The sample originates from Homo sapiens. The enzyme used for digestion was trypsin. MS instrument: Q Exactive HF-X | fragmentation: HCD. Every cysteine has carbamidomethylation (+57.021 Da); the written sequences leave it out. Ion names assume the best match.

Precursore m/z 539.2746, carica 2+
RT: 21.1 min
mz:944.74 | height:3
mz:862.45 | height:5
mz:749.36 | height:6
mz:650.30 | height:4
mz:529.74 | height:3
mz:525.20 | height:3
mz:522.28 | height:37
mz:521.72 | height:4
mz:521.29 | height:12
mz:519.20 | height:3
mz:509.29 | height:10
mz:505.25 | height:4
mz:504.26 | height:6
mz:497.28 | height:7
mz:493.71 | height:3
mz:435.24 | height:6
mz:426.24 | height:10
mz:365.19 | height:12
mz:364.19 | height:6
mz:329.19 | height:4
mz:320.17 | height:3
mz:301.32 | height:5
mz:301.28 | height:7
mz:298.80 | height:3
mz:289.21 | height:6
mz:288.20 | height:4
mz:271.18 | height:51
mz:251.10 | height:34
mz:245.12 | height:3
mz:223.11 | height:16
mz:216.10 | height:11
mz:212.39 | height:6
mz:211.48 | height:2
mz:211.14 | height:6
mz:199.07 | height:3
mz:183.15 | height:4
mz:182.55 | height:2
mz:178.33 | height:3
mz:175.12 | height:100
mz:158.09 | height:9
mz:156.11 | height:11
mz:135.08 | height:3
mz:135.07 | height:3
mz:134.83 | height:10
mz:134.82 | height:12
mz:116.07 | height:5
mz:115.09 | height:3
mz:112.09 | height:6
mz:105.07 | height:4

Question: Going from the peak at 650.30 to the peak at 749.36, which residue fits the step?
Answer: Here the gap is 99.06, a match for valine (V) with its residue mass of 99.07.

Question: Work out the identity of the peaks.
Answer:
ion	m/z
y1 +R	175.12
y5	650.30
y6 +V	749.36
y7 +I	862.45
b2 +SQ	216.10
b3 +I	329.19
y1-NH3	158.09
b2-NH3	199.07
b5-H2O	497.28
immonium R-NH3	112.09

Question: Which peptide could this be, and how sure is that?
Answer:
1) SQIVSCEVR [95%]

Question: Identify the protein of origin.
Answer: Cysteine-rich secretory protein LCCL domain-containing 1 (CRISPLD1, Q9H336), residues 290 to 298.

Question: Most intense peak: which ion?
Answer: m/z 175.12 is identified as y1, representing the last residue (R), charge 1+.